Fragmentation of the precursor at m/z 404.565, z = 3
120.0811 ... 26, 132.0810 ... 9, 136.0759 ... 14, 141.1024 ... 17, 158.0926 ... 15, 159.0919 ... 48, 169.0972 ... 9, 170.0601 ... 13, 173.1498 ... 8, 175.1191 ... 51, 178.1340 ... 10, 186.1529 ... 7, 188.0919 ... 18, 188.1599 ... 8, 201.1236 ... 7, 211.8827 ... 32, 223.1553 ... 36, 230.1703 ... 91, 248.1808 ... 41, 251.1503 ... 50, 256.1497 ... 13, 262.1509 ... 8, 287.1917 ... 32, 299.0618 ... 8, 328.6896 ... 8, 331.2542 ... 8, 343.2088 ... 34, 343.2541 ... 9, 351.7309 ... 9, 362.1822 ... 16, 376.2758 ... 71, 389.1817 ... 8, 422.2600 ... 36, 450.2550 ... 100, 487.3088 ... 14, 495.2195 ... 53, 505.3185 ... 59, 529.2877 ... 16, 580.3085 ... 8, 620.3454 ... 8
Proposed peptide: HLEDIVEK[TMT6plex]
Match confidence: almost certain, 98%
Also possible: none in contention
Mods: a TMT 6/10/11-plex tag on K8
Bond coverage: 4 of 7
Protein: Ribosome-binding protein 1 (Rrbp1, Q99PL5)
Residues: 1375-1382
Species: Mus musculus
Precursor neutral mass: 1210.673 Da
Labelled peaks:
  376.2758 y1+
  505.3185 y2+
  251.1503 b2+
  495.2195 b4+
  487.3088 y2-H2O+
  362.1822 b3-H2O+
  223.1553 a2+
  230.1703 whole tag

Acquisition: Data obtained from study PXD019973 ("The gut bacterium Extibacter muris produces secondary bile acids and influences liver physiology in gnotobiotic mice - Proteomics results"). The biological material was derived from Mus musculus. Liver lysed in urea/CHAPS buffer, desalted, TMT-10-plex labelled; nano-UPLC (C18, 150 min gradient) on Q Exactive HF; search against mouse UniProt in ProteomeDiscoverer 2.2. Sample details: material: liver. Digest: trypsin. Mass spectrometer used: Q Exactive HF.